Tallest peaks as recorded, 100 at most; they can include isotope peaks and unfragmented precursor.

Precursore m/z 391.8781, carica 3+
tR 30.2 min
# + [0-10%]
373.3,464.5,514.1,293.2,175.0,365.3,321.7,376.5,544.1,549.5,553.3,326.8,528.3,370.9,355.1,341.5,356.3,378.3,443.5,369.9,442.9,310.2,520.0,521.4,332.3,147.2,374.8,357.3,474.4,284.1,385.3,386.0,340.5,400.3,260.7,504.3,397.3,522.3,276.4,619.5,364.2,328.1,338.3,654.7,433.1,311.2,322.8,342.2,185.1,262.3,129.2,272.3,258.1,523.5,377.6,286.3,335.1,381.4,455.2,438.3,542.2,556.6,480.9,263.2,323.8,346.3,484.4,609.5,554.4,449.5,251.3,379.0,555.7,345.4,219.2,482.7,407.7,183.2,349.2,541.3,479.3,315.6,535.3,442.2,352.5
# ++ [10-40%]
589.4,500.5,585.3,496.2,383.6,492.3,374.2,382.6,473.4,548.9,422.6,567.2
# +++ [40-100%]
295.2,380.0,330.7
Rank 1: EVTALAPPTM[+15.9949]K
Probability correct: 0.98
Molecular formula: C51H88N12O17S
Intensity explained: 37%
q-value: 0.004
Neutral mass: 1172.612 Da
Order not fixed by the main ion series: E1-V2, A4-L5, P8-M10
Interpreted peaks: y5++ at 295.2, y6++ at 330.7, y5 at 589.4, b6 at 585.3, y4 at 492.3, y9++ at 473.4, y8++ at 422.6, y9-H2O++ at 464.5, b6++ at 293.2, y1 at 147.2

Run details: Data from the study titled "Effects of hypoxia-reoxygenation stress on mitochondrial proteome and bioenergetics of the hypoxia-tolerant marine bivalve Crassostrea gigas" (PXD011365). Sampled organism(s): Magallana gigas. Protease: trypsin. Method used for fragmentation: CID. Fragments were measured at unit resolution, so match them within 0.5 m/z.